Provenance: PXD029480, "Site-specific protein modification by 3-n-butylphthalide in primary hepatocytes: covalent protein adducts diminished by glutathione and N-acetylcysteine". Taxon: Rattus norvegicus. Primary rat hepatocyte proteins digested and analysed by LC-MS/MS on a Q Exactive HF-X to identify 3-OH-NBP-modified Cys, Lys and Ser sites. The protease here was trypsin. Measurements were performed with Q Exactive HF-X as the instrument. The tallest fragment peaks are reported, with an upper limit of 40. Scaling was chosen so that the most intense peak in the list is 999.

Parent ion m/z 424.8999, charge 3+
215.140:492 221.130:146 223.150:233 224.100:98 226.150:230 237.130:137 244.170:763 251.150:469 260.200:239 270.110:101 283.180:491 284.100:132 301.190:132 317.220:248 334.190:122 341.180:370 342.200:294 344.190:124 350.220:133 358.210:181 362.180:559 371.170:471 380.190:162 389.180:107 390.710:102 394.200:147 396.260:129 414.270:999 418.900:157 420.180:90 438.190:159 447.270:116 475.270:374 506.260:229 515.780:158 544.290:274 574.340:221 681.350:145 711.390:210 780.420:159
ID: ELHLVHWNPK
Match confidence: confident
Chemical formula: C60H89N17O14; Theoretical neutral mass: 1271.6775 Da; Precursor mass error: +0.3 ppm; Bond coverage: 7 of 9; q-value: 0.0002; Measured neutral mass: 1271.678 Da
Fragment ions:
215.140,a(2)
244.170,y(2)
251.150,internal LH
341.180,y(5)^2
344.190,y(8)^3
350.220,internal HLV
358.210,y(3)
362.180,b(3)-18
380.190,b(3)
390.710,y(6)^2
418.900,p-18^3
438.190,internal HWN
475.270,b(4)-18
506.260,b(8)-18^2
515.780,y(8)^2
544.290,y(4)
574.340,b(5)-18
681.350,y(5)
711.390,b(6)-18
780.420,y(6)